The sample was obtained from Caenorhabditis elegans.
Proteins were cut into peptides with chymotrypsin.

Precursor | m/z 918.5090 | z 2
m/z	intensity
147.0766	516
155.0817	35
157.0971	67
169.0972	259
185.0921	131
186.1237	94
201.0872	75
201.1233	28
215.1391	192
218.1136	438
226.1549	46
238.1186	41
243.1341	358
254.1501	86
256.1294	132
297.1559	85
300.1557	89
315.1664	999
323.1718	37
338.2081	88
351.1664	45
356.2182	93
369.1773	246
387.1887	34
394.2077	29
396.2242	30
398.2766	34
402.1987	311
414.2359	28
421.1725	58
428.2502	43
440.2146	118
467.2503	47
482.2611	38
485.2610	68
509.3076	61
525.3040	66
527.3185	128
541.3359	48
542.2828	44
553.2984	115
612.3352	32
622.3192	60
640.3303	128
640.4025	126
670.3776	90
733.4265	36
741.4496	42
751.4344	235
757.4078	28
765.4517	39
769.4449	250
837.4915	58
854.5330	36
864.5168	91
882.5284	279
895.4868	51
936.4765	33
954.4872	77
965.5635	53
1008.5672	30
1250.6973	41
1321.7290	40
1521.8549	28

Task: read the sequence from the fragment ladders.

Neutral precursor mass: 1835.003 Da, from m/z 918.5090 at charge 2+.

With water plus a proton (19.018) as the starting point, the y ladder from the C-terminus reads:
y1 147.0766: +128.0588 = Q
y2 218.1136: +71.0370 = A
y3 315.1664: +97.0528 = P
y4 402.1987: +87.0323 = S
y 954.4872: +552.2885 = a gap (residues unknown)
End of the y ladder to MH+: 881.52 = a gap (residues unknown)

b series | from N-terminus | start H+ (1.007):
b2 243.1341: +242.1268 = a gap that could be E + L/I, or K + N
b3 356.2182: +113.0841 = L/I
b4 485.2610: +129.0428 = E
b5 542.2828: +57.0218 = G
b6 670.3776: +128.0948 = K
b7 769.4449: +99.0673 = V
b8 882.5284: +113.0835 = L/I
b 1250.6973: +368.1689 = a gap (residues unknown)
b 1321.7290: +71.0317 = A
b 1521.8549: +200.1259 = a gap that could be L/I + S, or T + V
How far from the last b ion to MH+ minus water? 296.15 = a gap (residues unknown)

From b 1321.7290, y 402.1987 and the neutral mass: 113.09 = L/I

Together the steps give {242.1268}LEGKVL{368.1689}ALSPAQ, with each open stretch written as its mass. Read L as L or I.

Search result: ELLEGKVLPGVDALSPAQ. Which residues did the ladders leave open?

242.1268 = EL (calculated 242.127)
368.1689 = PGVD (calculated 368.170)
The whole peptide comes to 1835.004 Da, against 1835.003 measured.

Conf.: almost certain
Fragment ions: y1 147.0766, y2 218.1136, y3 315.1664, y4 402.1987, y10 954.4872, b2 243.1341, b3 356.2182, b4 485.2610, b5 542.2828, b6 670.3776, b7 769.4449, b8 882.5284, b12 1250.6973, b13 1321.7290, b15 1521.8549, y2-NH3 201.0872, y3-H2O 297.1559, y10-H2O 936.4765, b3-H2O 338.2081, b4-H2O 467.2503, b7-H2O 751.4344, b8-H2O 864.5168, a2 215.1391, a7 741.4496, a8 854.5330, internal PG 155.0817, internal GV 157.0971, internal PA 169.0972, internal SP 185.0921, internal GK 186.1237, internal LS 201.1233, internal SPA-H2O 238.1186, internal PGV 254.1501, internal SPA 256.1294, internal LEG 300.1557, internal PGVD 369.1773, internal DALS 387.1887, internal GKVL 398.2766, internal EGKV 414.2359, internal LEGK 428.2502, internal PGVDA 440.2146, internal PGVDAL 553.2984